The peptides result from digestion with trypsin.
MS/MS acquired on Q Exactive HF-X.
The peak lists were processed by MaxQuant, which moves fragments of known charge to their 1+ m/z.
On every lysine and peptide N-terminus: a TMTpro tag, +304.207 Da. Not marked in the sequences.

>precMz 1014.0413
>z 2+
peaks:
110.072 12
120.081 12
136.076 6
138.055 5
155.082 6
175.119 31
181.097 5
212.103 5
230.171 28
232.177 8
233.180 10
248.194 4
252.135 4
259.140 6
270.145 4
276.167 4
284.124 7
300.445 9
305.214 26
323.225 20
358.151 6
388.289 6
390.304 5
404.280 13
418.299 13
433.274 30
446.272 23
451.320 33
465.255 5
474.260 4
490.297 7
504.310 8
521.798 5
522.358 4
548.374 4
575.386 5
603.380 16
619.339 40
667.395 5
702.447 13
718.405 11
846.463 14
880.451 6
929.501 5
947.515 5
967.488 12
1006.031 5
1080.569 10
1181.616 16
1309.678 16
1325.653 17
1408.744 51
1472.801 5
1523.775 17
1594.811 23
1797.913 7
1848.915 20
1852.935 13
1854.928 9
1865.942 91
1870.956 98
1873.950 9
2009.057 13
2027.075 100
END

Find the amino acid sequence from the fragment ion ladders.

Charge 2+ and m/z 1014.0413 put the neutral mass of the precursor at 2026.068 Da.

y ladder as read from the C-terminus, with water plus a proton (19.018) as the base:
y1 175.119: +156.101 = R
y2 276.167: +101.048 = T
y4 446.272: +170.105 = perhaps A + V, or G + L/I (order unknown)
y? 880.451: +434.179 = a stretch that the mass alone does not identify
y? 967.488: +87.037 = S
y? 1080.569: +113.081 = L/I
y? 1181.616: +101.047 = T
y? 1309.678: +128.062 = Q
y? 1408.744: +99.066 = V
y? 1523.775: +115.031 = D
y? 1594.811: +71.036 = A
Delta mass, final y ion to intact peptide (MH+): 432.26 = Q with the terminal +304.21

b ladder from the N-terminus, baseline proton = 1.007:
b1 433.274: +432.267 = Q with the terminal +304.21
b2 504.310: +71.036 = A
b3 619.339: +115.029 = D
b4 718.405: +99.066 = V
b5 846.463: +128.058 = Q
b6 947.515: +101.052 = T

What the steps support is QADVQTLS<434.179><170.105>TR; they leave the rest open. I and L are not distinguished.

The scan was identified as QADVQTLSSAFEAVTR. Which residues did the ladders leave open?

- SAFE: calculated 434.180, observed 434.179
- AV: calculated 170.106, observed 170.105
Whole peptide: calculated 2026.066 Da, measured 2026.068.

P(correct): 0.99
Fragment annotation: F immonium at 120.081 | y1 at 175.119 | y2-NH3 at 259.140 | y2 at 276.167 | tag ion at 305.214 | b1 at 433.274 | y4 at 446.272 | b2 at 504.310 | b3 at 619.339 | b4 at 718.405 | b5 at 846.463 | y8 at 880.451 | b6-H2O at 929.501 | b6 at 947.515 | y9 at 967.488 | y10 at 1080.569 | y11 at 1181.616 | y12 at 1309.678 | y13 at 1408.744 | y14 at 1523.775 | y15 at 1594.811 | parent at 2027.075